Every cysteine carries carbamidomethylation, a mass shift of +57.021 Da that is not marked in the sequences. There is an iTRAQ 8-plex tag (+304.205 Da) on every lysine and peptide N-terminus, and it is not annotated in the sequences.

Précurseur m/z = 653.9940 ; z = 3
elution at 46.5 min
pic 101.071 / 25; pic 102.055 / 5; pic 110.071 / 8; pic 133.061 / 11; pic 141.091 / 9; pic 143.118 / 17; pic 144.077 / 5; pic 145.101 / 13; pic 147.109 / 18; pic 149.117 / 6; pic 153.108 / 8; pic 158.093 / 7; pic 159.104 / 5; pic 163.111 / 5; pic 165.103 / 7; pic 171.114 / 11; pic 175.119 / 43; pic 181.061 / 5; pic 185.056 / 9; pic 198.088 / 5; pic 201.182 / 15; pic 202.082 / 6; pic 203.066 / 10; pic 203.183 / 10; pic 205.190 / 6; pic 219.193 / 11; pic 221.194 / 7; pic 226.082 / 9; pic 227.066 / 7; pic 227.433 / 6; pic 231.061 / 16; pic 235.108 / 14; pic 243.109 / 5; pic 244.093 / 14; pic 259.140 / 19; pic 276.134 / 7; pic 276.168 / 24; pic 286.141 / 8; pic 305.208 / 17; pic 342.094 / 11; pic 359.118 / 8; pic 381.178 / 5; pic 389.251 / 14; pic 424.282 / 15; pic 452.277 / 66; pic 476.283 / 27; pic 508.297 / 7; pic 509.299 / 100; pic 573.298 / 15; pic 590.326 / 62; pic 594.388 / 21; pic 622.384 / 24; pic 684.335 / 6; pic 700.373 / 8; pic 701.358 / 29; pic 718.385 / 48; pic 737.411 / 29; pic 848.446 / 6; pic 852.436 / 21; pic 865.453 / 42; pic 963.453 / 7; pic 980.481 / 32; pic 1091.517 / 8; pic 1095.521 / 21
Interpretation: FGIDDQDFQNSLTR
Confidence: secure, 99%
Mods: only the fixed ones; Error: -2.0 ppm; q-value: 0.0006; Precursor neutral mass: 1958.960 Da
Assignments:
- imm. Q, 101.071
- internal GI-CO, 143.118
- y1-NH3, 158.093
- internal GI, 171.114
- y1, 175.119
- internal NS, 202.082
- internal DD-CO, 203.066
- internal DD, 231.061
- internal QN, 243.109
- internal DQ, 244.093
- y2-NH3, 259.140
- internal FQ, 276.134
- y2, 276.168
- internal GID, 286.141
- internal DDQ, 359.118
- y3, 389.251
- a1, 424.282
- b1, 452.277
- y4, 476.283
- b2, 509.299
- y5-NH3, 573.298
- y5, 590.326
- a3, 594.388
- b3, 622.384
- y6-H2O, 700.373
- y6-NH3, 701.358
- y6, 718.385
- b4, 737.411
- b5, 852.436
- y7, 865.453
- b6-NH3, 963.453
- b6, 980.481
- y9-NH3, 1091.517
- b7, 1095.521

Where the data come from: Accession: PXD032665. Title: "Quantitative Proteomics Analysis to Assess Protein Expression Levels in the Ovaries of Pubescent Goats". Origin (species): Capra hircus. Conditions of this sample: strain: Anhui white goat; material: ovary; itraq mix: prepubertal and pubertal ovaries. Digested with trypsin. Mass spectrometer used: Q Exactive HF.